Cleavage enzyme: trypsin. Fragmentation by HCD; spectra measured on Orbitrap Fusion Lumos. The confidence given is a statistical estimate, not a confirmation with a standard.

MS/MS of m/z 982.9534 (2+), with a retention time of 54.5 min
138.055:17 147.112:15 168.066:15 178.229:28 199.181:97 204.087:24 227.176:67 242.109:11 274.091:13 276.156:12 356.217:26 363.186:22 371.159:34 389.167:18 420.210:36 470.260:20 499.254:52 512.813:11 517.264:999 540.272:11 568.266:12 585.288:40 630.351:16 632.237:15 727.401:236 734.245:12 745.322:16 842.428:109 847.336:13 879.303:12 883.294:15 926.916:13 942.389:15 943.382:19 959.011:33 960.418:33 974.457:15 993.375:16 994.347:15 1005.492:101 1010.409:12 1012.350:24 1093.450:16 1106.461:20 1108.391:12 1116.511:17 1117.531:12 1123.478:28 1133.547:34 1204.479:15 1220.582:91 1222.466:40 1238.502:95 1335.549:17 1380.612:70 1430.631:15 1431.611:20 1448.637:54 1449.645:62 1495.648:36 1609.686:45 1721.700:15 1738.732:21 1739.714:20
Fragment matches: y1 +K = 147.112, y2 +E = 276.156, y3 +S = 363.186, y4 +G = 420.210, y5 +P = 517.264, y6 +I = 630.351, y7 +P = 727.401, y8 +D = 842.428, y9 +Y = 1005.492, y10 +Q = 1133.547, y11 +S = 1220.582, y12 +C(+57.02) = 1380.612, y13 +D = 1495.648, y14 +N = 1609.686, y15 +E = 1738.732, b2 +IL = 227.176, b3 +E = 356.217, b4 +N = 470.260, b5 +D = 585.288, b6 +C(+57.02) = 745.322, b8 +SQ = 960.418, b9 +Y = 1123.478, b10 +D = 1238.502, b11 +P = 1335.549, b12 +I = 1448.637, y5-H2O = 499.254, y10-NH3 = 1116.511, y15-NH3 = 1721.700, b5-NH3 = 568.266, b8-H2O = 942.389, b8-NH3 = 943.382, b9-NH3 = 1106.461, b12-H2O = 1430.631, b12-NH3 = 1431.611, a2 = 199.181, PGSE internal = 371.159, b12 isotope = 1449.645
Proposed sequence: ILENDC(+57.02)SQYDPIPGSEK (confidence 0.99)
Molecular formula: C83H129N21O32S; Calculated mass: 1963.8833 Da; Precursor mass error: +4.5 ppm; Intensity explained: 85%; Bonds covered: 15 of 16; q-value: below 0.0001; Neutral mass: 1963.892 Da; Order not fixed by the main ion series: none